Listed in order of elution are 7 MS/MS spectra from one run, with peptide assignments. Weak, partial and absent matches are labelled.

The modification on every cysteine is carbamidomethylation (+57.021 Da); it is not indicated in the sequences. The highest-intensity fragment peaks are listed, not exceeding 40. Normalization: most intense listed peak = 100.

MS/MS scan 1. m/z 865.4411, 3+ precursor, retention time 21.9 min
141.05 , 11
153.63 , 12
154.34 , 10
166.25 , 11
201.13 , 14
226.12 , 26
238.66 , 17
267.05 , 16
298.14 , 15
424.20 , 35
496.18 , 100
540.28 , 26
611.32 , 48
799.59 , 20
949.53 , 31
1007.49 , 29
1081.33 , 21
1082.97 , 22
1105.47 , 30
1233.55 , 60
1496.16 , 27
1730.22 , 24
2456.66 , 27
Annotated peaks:
ion	m/z
b2-17	226.12
y5	540.28
b5	611.32
b9	949.53
y10	1007.49
Top candidate: NKRPDPAVAPTPQNTPANNAPISSH
Assignment confidence: 60%
Precursor neutral mass: 2593.301 Da

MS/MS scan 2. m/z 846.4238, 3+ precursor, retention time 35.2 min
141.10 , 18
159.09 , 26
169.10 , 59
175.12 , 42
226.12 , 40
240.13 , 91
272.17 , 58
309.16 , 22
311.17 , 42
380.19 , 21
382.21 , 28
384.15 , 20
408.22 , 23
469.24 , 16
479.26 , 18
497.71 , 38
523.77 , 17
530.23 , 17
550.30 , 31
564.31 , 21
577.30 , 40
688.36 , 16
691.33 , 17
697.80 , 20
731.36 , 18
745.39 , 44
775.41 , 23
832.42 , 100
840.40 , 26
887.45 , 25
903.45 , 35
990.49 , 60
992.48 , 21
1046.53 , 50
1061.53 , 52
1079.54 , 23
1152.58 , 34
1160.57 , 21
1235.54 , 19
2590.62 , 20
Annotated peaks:
ion	m/z
a2	141.10
b2	169.10
b3	240.13
b4	311.17
b5	382.21
int. PAAAP	408.22
b6	479.26
b7	550.30
int. PPAPVD	577.30
y7	691.33
b9	775.41
y9	887.45
y12	1152.58
Top candidate: APAAAPAPQPESAPQ[Deamidated]PPAPVDDTAAAK
Assignment confidence: 35%
Alternative assignments: APAAAPAPQPESAPQPPAPVDDTAAAK at M+1, probability 30%; APAAAPAPQ[Deamidated]PESAPQPPAPVDDTAAAK, probability 25%
A deamidated peptide is hard to tell from a heavier isotope of the unmodified one.
Taxon: Madurella mycetomatis
Precursor neutral mass: 2536.250 Da

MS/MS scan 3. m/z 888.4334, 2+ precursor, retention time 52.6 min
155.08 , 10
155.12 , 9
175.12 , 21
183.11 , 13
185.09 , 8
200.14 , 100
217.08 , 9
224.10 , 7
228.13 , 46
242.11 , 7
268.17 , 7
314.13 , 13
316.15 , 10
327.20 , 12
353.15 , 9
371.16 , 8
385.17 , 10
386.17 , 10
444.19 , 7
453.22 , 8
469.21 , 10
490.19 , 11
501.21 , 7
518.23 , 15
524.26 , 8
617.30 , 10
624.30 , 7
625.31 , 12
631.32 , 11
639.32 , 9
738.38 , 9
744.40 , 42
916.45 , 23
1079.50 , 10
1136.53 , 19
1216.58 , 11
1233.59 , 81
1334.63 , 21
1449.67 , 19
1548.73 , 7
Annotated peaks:
ion	m/z
int. PG	155.08
y1	175.12
a2	200.14
int. DT	217.08
b2	228.13
int. DTP	314.13
int. VDT	316.15
b3	327.20
int. DTPG	371.16
y3-18	386.17
int. PGYGD	490.19
y4-17	501.21
y4	518.23
y11^2+	617.30
y5	631.32
y6	744.40
y8	916.45
y10	1136.53
y11	1233.59
y12	1334.63
y13	1449.67
y14	1548.73
Top candidate: NIVDTPGYGDLINNDR
Assignment confidence: 99%
Bond coverage: 10 of 15
Taxon: Madurella mycetomatis
Precursor neutral mass: 1774.852 Da
Termini: one end was not made by the enzyme

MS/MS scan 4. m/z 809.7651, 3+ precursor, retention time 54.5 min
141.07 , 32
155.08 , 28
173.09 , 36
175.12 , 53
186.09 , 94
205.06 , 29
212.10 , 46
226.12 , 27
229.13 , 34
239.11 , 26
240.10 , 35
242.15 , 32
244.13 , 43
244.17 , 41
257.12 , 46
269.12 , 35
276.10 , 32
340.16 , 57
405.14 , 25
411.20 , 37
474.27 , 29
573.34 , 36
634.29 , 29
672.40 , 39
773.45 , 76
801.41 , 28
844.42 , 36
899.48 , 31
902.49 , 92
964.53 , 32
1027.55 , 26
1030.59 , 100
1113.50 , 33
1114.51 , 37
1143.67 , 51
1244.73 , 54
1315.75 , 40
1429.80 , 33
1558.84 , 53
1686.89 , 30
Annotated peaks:
ion	m/z
int. AT-18	155.08
int. AT	173.09
y1	175.12
b3	186.09
int. AAT-18	226.12
a4	229.13
b4-18	239.11
int. LQ	242.15
int. AAT	244.13
b4	257.12
b5-18	340.16
b6-18	411.20
y4	474.27
y5	573.34
y6	672.40
y7	773.45
y16-17^2+	899.48
y8	902.49
y17^2+	964.53
y9	1030.59
y10	1143.67
y11	1244.73
y12	1315.75
y13	1429.80
y14	1558.84
y15	1686.89
Top candidate: GGAATAALQQENATLKETVVGLER
Assignment confidence: 99%
Bond coverage: 16 of 23
Taxon: Madurella mycetomatis
Precursor neutral mass: 2426.273 Da
Termini: one end was not made by the enzyme

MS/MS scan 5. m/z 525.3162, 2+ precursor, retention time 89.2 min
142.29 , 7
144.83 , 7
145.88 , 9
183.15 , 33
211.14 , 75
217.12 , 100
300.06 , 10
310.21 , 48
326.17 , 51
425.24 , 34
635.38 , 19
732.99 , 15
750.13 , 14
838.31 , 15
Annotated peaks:
ion	m/z
int. PL-28	183.15
int. PL	211.14
y2	217.12
int. PLV	310.21
b3	326.17
b4	425.24
b6	635.38
Top candidate: DPLVPLVVPT
Assignment confidence: 85%
Bond coverage: 4 of 9
Taxon: Madurella mycetomatis
Precursor neutral mass: 1048.618 Da
Termini: one end was not made by the enzyme

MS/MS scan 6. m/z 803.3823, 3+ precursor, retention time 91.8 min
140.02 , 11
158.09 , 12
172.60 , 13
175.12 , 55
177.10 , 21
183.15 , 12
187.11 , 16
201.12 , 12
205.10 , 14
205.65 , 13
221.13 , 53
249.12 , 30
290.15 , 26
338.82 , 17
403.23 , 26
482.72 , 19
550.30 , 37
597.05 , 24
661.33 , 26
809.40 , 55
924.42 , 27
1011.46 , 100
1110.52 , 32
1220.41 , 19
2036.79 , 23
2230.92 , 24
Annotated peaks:
ion	m/z
y1-17	158.09
y1	175.12
int. GF-28	177.10
int. SV	187.11
int. GF	205.10
a2	221.13
b2	249.12
y2	290.15
y3	403.23
y4	550.30
y5-17	661.33
y6	809.40
y7	924.42
y8	1011.46
y9	1110.52
Top candidate: TFLDTSVVGFGGDVSDMQFLDR at M+2
Assignment confidence: 90%
Bond coverage: 9 of 21
Taxon: Madurella mycetomatis
Precursor neutral mass: 2407.125 Da (M+2 peak)

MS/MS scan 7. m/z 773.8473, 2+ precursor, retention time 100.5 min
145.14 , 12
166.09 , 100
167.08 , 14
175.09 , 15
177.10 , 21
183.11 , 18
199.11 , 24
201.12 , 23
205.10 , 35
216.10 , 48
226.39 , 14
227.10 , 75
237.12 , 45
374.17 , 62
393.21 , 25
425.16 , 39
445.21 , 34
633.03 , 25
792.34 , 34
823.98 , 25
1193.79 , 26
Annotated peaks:
ion	m/z
y1	166.09
b2	216.10
y2	237.12
int. PEF	374.17
b4-17	425.16
int. PEFA	445.21
Top candidate: TNPEFAMSDLGFAF
Assignment confidence: 60%
Precursor neutral mass: 1545.680 Da

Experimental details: Species of origin: Madurella mycetomatis. Proteins were digested with trypsin. Instrument and fragmentation method: Q Exactive, HCD.